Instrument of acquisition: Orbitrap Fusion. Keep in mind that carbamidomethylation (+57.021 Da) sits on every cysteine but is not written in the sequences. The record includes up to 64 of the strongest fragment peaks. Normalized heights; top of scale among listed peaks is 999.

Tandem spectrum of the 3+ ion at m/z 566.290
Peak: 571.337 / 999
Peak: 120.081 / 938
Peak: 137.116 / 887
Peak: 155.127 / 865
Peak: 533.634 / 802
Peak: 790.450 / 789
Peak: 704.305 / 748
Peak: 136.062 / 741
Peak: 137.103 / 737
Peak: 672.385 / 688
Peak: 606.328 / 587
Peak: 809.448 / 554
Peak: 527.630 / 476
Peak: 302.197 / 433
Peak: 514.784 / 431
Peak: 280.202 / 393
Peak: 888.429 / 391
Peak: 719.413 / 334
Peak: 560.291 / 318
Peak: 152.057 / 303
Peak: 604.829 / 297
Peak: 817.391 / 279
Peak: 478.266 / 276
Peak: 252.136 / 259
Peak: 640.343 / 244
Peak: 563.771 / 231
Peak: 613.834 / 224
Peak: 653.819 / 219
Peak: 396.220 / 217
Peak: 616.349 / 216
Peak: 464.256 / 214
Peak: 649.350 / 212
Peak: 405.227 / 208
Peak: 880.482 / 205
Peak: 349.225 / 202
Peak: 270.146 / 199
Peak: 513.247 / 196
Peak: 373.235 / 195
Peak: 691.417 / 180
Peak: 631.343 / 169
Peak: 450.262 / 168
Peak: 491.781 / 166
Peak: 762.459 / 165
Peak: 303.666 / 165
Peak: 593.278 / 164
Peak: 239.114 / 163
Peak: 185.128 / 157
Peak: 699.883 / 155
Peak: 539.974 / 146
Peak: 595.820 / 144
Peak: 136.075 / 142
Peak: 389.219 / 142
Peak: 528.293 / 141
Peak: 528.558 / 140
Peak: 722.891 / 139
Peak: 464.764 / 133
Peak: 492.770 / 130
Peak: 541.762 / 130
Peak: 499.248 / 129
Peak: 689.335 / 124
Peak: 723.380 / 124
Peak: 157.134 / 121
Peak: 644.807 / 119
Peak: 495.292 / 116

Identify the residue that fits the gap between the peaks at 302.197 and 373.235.
Observed difference: 71.038. Matching residue: alanine (A). Residue mass: 71.037.

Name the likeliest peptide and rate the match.
#1 R[Label:13C(6)15N(4)]LS[Phospho]EQLAHTPTAFK[Label:13C(6)15N(2)] (confident, 99%)

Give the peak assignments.
120.081 → imm F
137.116 → y1-H2O
155.127 → y1
157.134 → internal LA-CO
185.128 → internal LA
239.114 → internal HT
252.136 → internal PTA-H2O
270.146 → internal PTA
280.202 → b2
302.197 → y2
303.666 → b5-H3PO4(2+)
349.225 → b3-H3PO4
373.235 → y3
396.220 → y7-H2O(2+)
405.227 → y7(2+)
464.256 → b8-H3PO4(2+)
464.764 → b8-H3PO4(2+) 13C
478.266 → b4-H3PO4
513.247 → b8(2+)
514.784 → b9-H3PO4(2+)
533.634 → p-H3PO4(3+)
560.291 → p-H2O(3+)
563.771 → b9(2+)
571.337 → y5
606.328 → b5-H3PO4
613.834 → b11-H3PO4(2+)
649.350 → b12-H3PO4(2+)
653.819 → b11-H2O(2+)
672.385 → y6
689.335 → b12-H2O(2+)
704.305 → b5
719.413 → b6-H3PO4
722.891 → b13-H3PO4(2+)
723.380 → b13-H3PO4(2+) 13C
790.450 → b7-H3PO4
809.448 → y7
817.391 → b6
880.482 → y8
888.429 → b7

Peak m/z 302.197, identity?
The peak at m/z 302.197 is assigned to y2, which represents the last 2 residues (FK), charge 1+.

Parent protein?
Phosphatidylinositol 4-kinase beta (PI4KB, Q9UBF8), residues 509 to 522.

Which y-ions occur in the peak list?
y1, y2, y3, y5, y6, y7 and y8.